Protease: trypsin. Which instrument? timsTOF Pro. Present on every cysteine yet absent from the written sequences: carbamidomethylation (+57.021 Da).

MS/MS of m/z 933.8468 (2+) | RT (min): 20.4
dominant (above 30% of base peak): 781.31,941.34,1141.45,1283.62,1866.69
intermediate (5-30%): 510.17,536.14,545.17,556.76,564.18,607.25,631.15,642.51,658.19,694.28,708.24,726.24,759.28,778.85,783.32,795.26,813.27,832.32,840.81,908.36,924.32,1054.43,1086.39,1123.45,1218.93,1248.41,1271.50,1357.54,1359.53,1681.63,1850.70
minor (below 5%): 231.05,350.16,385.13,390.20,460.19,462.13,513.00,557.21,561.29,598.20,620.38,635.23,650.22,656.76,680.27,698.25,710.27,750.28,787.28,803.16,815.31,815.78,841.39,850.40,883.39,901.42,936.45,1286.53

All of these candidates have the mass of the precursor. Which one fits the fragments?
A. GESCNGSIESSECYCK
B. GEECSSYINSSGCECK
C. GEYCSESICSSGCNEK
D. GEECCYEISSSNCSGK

C = GEYCSESICSSGCNEK.

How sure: near certain
Annotated peaks: 390.20 is y3+, 510.17 is b4+, 607.25 is y5+, 694.28 is y6+, 708.24 is b6-H2O+, 726.24 is b6+, 750.28 is y13-H2O++, 759.28 is y13++, 781.31 is y7+, 795.26 is b7-H2O+, 813.27 is b7+, 840.81 is y14++, 924.32 is y8-NH3+, 941.34 is y8+, 1054.43 is y9+, 1086.39 is b9+, 1123.45 is y10-H2O+, 1141.45 is y10+, 1357.54 is y12+, 1866.69 is parent+